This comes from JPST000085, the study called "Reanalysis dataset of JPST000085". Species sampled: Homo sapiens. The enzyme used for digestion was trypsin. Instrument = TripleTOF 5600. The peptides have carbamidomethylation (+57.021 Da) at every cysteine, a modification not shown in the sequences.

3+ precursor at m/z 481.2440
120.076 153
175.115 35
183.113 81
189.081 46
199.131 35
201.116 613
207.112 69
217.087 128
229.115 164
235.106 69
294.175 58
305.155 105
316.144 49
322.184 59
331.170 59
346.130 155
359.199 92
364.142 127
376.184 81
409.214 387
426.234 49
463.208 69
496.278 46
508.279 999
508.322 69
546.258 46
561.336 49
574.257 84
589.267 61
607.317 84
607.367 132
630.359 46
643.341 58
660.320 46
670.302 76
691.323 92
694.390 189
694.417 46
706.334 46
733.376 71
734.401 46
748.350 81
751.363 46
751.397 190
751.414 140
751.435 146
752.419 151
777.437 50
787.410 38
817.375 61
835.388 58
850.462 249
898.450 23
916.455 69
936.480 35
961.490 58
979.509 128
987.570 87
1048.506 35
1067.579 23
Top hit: DIFSEVGSVVSFR
Reliability: 99%
Could also be: none in contention
Precursor mass error: -10.2 ppm
Intensity explained: 52%
Protein's organism: Homo sapiens
Measured neutral mass: 1440.710 Da
Residues whose order the peaks leave open: D1-I2
Interpreted peaks: 508.279 y4, 409.214 y3, 850.462 y8, 694.390 y6, 229.115 b2, 751.414 y7, 607.367 y5, 979.509 y9, 305.155 y2-NH3, 691.323 b6, 574.257 b5-H2O, 607.317 y11^2, 376.184 b3, 748.350 b7, 235.106 internal-FS, 463.208 b4, 916.455 b9-H2O, 207.112 internal-FS-CO, 817.375 b8-H2O, 322.184 y2, 961.490 y9-H2O, 835.388 b8, 175.115 y1